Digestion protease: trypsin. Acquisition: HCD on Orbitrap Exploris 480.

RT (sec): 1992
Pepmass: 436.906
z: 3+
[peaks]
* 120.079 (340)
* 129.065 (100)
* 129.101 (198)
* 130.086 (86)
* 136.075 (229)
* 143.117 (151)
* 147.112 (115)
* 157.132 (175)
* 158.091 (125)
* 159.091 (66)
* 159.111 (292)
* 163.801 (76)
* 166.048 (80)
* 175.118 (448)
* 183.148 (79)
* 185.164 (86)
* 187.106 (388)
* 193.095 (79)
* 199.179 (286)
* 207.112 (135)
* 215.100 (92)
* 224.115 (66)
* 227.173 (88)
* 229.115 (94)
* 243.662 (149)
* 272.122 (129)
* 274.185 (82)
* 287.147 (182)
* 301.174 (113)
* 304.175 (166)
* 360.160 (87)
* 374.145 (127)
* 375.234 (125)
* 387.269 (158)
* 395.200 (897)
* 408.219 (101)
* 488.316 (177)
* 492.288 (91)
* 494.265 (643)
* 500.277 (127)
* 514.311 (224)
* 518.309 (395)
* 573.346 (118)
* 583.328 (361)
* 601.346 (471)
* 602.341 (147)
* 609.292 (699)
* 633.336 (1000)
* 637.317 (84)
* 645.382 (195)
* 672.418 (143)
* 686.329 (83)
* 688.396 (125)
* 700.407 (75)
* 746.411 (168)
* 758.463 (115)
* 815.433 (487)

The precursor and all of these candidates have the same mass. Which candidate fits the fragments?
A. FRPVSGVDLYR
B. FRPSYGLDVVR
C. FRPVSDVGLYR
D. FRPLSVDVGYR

Pick D, FRPLSVDVGYR. Matches (b and y ions) = 2 for A, 3 for B, 2 for C and 11 for D.

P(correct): 99%
Fragment annotation: 175.118 -> y_1; 395.200 -> y_3; 494.265 -> y_4; 609.292 -> y_5; 304.175 -> b_2; 514.311 -> b_4; 601.346 -> b_5; 301.174 -> b_5++; 700.407 -> b_6; 815.433 -> b_7; 408.219 -> b_7++; 158.091 -> y_1-NH3; 287.147 -> b_2-NH3; 583.328 -> b_5-H2O; 573.346 -> a_5; 159.111 -> internal-SV-CO; 187.106 -> internal-SV; 215.100 -> internal-VD; 272.122 -> internal-DVG; 120.079 -> imm. F; 136.075 -> imm. Y